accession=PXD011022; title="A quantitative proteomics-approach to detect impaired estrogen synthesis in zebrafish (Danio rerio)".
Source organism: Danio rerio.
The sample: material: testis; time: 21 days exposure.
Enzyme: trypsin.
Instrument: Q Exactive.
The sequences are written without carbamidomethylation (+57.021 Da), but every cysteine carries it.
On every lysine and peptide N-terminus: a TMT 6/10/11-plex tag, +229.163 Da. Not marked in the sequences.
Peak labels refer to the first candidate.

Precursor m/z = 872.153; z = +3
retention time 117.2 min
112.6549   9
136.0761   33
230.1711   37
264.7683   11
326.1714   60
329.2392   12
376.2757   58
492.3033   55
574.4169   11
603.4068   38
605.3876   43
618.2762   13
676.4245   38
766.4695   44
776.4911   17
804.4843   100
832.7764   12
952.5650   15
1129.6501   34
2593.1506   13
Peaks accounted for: y1 at 376.2757; y3 at 603.4068; y4 at 766.4695; y6 at 952.5650; b1 at 329.2392; b2 at 492.3033; b3 at 605.3876; b4 at 676.4245; b5 at 804.4843; b8 at 1129.6501; a5 at 776.4911; internal-PLD at 326.1714; internal-PLDYE at 618.2762; imm. Y at 136.0761; intact tag at 230.1711
Shortlist:
- VYIAQPLDYELQSVYNLK: 99%
Chemical formula: C117[13C]8H194N24[15N]2O34; Share of listed intensity explained: 91%; Backbone bonds with an ion: 10 of 17; Species: Danio rerio; Neutral mass: 2613.437 Da